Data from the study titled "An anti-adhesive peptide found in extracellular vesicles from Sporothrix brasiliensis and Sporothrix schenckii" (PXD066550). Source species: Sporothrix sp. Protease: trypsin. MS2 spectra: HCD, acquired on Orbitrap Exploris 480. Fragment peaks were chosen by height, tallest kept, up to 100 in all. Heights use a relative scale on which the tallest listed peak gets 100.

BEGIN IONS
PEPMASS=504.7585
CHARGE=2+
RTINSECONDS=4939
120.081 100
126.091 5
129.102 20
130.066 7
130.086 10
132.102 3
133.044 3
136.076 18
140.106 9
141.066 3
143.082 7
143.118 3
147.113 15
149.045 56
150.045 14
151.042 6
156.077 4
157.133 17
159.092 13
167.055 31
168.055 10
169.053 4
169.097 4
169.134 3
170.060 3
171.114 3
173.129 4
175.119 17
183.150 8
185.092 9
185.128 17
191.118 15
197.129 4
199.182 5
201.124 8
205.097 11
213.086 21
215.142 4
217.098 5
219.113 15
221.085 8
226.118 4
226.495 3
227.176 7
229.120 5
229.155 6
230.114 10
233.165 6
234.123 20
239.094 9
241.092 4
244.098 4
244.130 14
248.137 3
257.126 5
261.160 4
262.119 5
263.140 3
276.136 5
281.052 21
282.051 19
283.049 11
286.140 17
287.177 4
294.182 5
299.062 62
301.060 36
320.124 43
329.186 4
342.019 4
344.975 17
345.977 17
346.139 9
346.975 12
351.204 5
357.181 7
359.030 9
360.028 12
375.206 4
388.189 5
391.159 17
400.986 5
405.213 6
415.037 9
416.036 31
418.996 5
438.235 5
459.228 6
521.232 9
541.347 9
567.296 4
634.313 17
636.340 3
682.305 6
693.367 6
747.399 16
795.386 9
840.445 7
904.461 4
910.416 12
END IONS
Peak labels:
| m/z | ion |
|---|---|
| 175.119 | y1 +R |
| 521.232 | y3 +WC(cam) |
| 634.313 | y4 +L |
| 747.399 | y5 +L |
| 262.119 | b2 +NF |
| 375.206 | b3 +L |
| 234.123 | a2 |
| 120.081 | immonium F |
| 133.044 | immonium C(cam) |
| 159.092 | immonium W |
Sequences that fit:
1) NFLLWC(cam)R | 0.80
Precursor neutral mass: 1007.502 Da